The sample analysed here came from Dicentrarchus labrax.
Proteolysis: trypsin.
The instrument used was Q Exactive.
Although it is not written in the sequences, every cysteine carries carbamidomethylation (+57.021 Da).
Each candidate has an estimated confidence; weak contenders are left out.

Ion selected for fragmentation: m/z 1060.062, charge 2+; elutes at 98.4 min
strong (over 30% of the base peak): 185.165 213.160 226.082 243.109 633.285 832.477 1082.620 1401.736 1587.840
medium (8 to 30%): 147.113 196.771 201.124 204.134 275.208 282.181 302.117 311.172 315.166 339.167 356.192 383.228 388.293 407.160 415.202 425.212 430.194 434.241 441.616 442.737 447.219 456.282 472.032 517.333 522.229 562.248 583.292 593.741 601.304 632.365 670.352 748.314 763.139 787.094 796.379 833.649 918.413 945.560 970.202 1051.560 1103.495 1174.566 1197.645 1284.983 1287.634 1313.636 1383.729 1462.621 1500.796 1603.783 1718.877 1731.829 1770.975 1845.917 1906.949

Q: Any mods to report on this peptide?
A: The answer is no.

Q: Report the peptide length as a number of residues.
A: 19 residues.

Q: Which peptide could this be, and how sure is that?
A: VLSTMSVGFDHLSLDELKK
Estimated probability: 0.99

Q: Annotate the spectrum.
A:
147.11	y1
185.17	a2
201.12	LS internal
213.16	b2
275.21	y2
282.18	b3-18
383.23	b4-18
388.29	y3
407.16	STMS internal
517.33	y4
601.30	b6-18
632.37	y5
832.48	y7
945.56	y8
1082.62	y9
1174.57	b11
1197.65	y10
1287.63	b12
1383.73	y12-18
1401.74	y12
1500.80	y13
1587.84	y14
1718.88	y15
1731.83	b16
1906.95	y17

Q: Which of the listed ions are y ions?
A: y1, y2, y3, y4, y5, y7, y8, y9, y10, y12, y13, y14, y15 and y17.

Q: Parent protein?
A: Glyoxylate reductase/hydroxypyruvate reductase (grhprb, A0A8C4IWT2), residues 108 to 126.

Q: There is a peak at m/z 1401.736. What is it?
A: m/z 1401.736 is due to y12, that is, the last 12 residues (GFDHLSLDELKK), charge 1+.